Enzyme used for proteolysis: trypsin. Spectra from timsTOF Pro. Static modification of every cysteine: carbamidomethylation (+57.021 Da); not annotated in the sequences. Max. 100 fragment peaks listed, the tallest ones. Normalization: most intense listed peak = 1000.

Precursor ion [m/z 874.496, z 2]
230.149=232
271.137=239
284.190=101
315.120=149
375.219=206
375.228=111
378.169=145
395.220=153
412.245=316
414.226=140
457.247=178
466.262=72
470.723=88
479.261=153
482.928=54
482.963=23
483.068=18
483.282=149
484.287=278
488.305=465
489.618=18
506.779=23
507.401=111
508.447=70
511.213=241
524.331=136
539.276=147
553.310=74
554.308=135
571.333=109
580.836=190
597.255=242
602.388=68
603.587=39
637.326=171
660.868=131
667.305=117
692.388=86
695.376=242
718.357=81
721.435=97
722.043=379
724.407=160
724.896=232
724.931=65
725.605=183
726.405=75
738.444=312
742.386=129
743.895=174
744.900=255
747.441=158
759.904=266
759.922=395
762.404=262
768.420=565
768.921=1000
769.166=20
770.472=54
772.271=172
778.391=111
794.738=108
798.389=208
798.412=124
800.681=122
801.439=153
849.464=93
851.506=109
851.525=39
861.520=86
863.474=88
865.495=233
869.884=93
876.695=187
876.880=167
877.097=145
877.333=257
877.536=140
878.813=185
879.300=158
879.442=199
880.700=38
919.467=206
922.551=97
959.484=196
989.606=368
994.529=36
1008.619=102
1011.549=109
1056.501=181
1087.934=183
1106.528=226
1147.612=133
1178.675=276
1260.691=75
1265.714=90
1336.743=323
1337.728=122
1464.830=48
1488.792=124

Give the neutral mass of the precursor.
Take the m/z, subtract 1.00728, multiply what remains by 2, and you get 1746.977 Da.

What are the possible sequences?
VLAQASGNGVIHLLDLK
Chance of being right: 99%
Could also be: -

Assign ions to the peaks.
271.14 is internal-AQA; 284.19 is b3; 375.23 is y3; 395.22 is b4-NH3; 412.25 is b4; 466.26 is b5-NH3; 483.28 is b5; 488.31 is y4; 580.84 is y11-H2O²⁺; 721.44 is y6-NH3; 724.41 is y14-NH3²⁺; 738.44 is y6; 744.90 is b15²⁺; 759.92 is y15-NH3²⁺; 768.42 is y15²⁺; 768.92 is y15²⁺ isotope; 798.41 is b9; 801.44 is b16²⁺; 851.53 is y7; 865.50 is precursor-H2O²⁺; 879.44 is b10-H2O; 989.61 is y9-H2O; 1147.61 is b12; 1178.68 is y11; 1260.69 is b13; 1265.71 is y12; 1336.74 is y13; 1464.83 is y14; 1488.79 is b15

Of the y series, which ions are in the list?
y3, y4, y6, y7, y11, y12, y13, y14 and y15.